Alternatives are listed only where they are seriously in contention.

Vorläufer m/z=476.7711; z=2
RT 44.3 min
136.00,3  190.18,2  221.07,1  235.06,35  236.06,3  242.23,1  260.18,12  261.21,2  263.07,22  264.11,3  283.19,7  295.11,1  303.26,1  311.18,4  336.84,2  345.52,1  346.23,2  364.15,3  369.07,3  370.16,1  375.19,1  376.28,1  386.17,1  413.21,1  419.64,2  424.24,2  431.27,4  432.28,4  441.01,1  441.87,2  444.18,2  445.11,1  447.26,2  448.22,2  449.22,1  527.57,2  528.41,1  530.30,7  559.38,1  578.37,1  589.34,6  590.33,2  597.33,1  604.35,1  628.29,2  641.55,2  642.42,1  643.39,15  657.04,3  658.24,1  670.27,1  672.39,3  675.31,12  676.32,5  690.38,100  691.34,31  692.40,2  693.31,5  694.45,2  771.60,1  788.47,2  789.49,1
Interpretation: YVTLTDIK
Estimated probability: 0.99
Modified residues: none
Molecular formula: C44H73N9O14
Precursor error: -0.1 ppm
Matched intensity: 68%
Cleavages seen: 3 of 7
Source protein: Uncharacterized protein (TCDM_04668, V5BG30)
Residues whose order the peaks leave open: Y1-V2, L4-D6, I7-K8
Fragment matches:
136.00,3[unassigned]  190.18,2[unassigned]  221.07,1[unassigned]  235.06,35[a2]  236.06,3[unassigned]  242.23,1[unassigned]  260.18,12[y2]  261.21,2[unassigned]  263.07,22[b2]  264.11,3[unassigned]  283.19,7[unassigned]  295.11,1[unassigned]  303.26,1[unassigned]  311.18,4[unassigned]  336.84,2[unassigned]  345.52,1[unassigned]  346.23,2[b3-H2O]  364.15,3[b3]  369.07,3[unassigned]  370.16,1[unassigned]  375.19,1[unassigned]  376.28,1[unassigned]  386.17,1[unassigned]  413.21,1[unassigned]  419.64,2[unassigned]  424.24,2[unassigned]  431.27,4[unassigned]  432.28,4[unassigned]  441.01,1[unassigned]  441.87,2[unassigned]  444.18,2[unassigned]  445.11,1[unassigned]  447.26,2[unassigned]  448.22,2[unassigned]  449.22,1[unassigned]  527.57,2[unassigned]  528.41,1[unassigned]  530.30,7[unassigned]  559.38,1[unassigned]  578.37,1[unassigned]  589.34,6[y5]  590.33,2[y5+i]  597.33,1[unassigned]  604.35,1[unassigned]  628.29,2[unassigned]  641.55,2[unassigned]  642.42,1[unassigned]  643.39,15[unassigned]  657.04,3[unassigned]  658.24,1[unassigned]  670.27,1[unassigned]  672.39,3[y6-H2O]  675.31,12[b6-H2O]  676.32,5[unassigned]  690.38,100[y6]  691.34,31[y6+i]  692.40,2[unassigned]  693.31,5[b6]  694.45,2[b6+i]  771.60,1[unassigned]  788.47,2[unassigned]  789.49,1[unassigned]

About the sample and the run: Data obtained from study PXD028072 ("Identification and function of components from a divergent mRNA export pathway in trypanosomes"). Taxonomy: Trypanosoma cruzi Dm28c. Recorded for this sample: strain: Dm28c; genotype: wild type. The digesting enzyme was trypsin. The spectra were recorded on LTQ Orbitrap XL ETD. Expect fragment mass errors of up to 0.5 m/z.